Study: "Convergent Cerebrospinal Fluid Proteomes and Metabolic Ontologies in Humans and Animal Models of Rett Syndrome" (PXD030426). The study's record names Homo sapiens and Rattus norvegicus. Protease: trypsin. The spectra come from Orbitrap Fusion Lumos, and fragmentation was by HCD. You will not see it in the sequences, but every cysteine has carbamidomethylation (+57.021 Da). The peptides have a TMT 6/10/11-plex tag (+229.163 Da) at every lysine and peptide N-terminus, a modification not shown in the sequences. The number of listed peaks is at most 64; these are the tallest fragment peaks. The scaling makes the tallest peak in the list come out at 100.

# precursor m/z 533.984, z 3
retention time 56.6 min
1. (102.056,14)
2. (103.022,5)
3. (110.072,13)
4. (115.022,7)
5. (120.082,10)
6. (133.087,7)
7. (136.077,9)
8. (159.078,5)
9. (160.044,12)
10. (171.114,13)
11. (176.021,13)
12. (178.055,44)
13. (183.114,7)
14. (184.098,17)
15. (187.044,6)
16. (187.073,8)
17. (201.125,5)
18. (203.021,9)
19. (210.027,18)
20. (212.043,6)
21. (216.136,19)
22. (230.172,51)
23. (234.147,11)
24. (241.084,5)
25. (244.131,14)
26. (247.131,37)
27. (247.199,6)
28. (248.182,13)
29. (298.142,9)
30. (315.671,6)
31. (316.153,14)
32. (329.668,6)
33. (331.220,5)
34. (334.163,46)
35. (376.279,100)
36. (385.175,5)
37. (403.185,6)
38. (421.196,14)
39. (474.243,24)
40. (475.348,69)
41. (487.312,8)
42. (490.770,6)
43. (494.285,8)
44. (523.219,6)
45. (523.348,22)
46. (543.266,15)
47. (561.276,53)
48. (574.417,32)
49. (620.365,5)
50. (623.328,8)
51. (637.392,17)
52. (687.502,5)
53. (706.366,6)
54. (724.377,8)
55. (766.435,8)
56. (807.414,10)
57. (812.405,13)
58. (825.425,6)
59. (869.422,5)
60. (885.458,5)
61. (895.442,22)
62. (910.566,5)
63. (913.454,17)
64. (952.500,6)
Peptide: EDSPPGTLVVK
Match confidence: 0.99
Theoretical neutral mass: 1598.9285 Da
Share of listed intensity explained: 43%
Bonds covered: 7 of 10
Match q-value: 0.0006
From protein: Protocadherin alpha-C2 (PCDHAC2, Q9Y5I4)
Taxon: Homo sapiens
Peak labels:
immonium E	102.056
intact tag	230.172
a_1	331.220
y_1	376.279
b_2	474.243
y_2	475.348
b_3-H2O	543.266
b_3	561.276
y_3	574.417
y_4	687.502
b_6	812.405
a_7	885.458
b_7-H2O	895.442
b_7	913.454